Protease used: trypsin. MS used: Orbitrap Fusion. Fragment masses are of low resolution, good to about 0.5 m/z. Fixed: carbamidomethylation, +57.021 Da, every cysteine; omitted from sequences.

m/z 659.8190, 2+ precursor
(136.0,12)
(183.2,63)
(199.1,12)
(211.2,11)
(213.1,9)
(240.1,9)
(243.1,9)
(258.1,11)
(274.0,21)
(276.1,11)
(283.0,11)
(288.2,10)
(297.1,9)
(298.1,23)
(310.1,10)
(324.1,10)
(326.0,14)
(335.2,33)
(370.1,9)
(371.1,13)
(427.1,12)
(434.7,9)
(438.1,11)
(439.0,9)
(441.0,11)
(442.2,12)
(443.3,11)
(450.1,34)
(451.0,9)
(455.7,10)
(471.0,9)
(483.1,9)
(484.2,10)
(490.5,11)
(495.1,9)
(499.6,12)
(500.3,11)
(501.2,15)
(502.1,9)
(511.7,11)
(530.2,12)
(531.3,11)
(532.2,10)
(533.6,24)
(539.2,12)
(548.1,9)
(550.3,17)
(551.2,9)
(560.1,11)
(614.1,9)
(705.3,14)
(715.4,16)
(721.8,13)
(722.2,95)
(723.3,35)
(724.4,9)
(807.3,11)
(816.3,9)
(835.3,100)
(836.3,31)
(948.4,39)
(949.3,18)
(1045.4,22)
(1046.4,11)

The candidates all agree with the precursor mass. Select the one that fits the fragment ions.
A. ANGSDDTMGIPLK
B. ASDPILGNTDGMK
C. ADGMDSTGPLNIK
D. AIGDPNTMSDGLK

B

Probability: 0.99
Assignments: b3 (274.0), y3 (335.2), b4 (371.1), y4 (450.1), y4 isotope (451.0), b5 (484.2), y5 (551.2), y7 (722.2), y7 isotope (723.3), y8 (835.3), y8 isotope (836.3), y9 (948.4), y9 isotope (949.3), y10 (1045.4), y10 isotope (1046.4)